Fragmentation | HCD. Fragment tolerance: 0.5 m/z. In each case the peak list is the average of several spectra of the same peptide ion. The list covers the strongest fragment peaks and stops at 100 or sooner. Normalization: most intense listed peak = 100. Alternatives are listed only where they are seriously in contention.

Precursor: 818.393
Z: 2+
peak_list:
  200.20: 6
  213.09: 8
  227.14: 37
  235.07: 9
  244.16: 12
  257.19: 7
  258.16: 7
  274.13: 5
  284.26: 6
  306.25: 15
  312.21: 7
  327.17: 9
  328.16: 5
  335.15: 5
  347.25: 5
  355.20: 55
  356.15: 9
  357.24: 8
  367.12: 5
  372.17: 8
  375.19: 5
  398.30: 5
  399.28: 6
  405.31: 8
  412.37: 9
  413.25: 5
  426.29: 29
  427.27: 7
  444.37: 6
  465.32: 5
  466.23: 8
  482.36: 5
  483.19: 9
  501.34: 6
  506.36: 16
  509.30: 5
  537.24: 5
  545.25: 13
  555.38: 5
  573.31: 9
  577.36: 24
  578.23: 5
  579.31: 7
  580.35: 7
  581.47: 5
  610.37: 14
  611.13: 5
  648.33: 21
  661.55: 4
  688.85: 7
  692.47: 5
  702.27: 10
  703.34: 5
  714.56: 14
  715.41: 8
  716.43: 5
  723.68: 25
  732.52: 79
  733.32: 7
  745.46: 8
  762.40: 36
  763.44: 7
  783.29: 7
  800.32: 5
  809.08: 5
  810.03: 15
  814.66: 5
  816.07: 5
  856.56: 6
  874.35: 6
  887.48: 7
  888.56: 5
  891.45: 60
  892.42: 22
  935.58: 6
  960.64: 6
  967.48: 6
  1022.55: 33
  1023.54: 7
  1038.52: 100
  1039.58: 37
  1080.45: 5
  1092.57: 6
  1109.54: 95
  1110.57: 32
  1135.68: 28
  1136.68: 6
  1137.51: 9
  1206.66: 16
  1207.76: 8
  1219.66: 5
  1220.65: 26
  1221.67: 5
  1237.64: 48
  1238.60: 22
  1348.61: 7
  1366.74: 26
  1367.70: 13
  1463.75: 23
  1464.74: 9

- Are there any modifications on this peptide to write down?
  None to report.

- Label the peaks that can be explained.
  306.25: y2 +MR
405.31: y3 +V
506.36: y4 +T
577.36: y5 +A
648.33: y6 +A
762.40: y7 +N
891.45: y8 +E
1038.52: y9 +F
1109.54: y10 +A
555.38: y10²⁺
1237.64: y11 +Q
1366.74: y12 +E
1463.75: y13 +P
732.52: y13²⁺
399.28: b4
745.46: b7 +QAF
1092.57: y10-NH3
1219.66: y11-H2O
1220.65: y11-NH3
610.37: y11-H2O²⁺
1348.61: y12-H2O
509.30: b5-H2O
580.35: b6-H2O
578.23: y5+i
763.44: y7+i
892.42: y8+i
1039.58: y9+i
1110.57: y10+i
1221.67: y11-NH3+i
1238.60: y11+i
1367.70: y12+i
1464.74: y13+i

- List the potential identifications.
  - ATPEQAFENAATVMR (0.99)

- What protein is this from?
  3-methyl-2-oxobutanoate hydroxymethyltransferase (panB, P31057), residues 91 to 105.

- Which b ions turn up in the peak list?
  b4 and b7.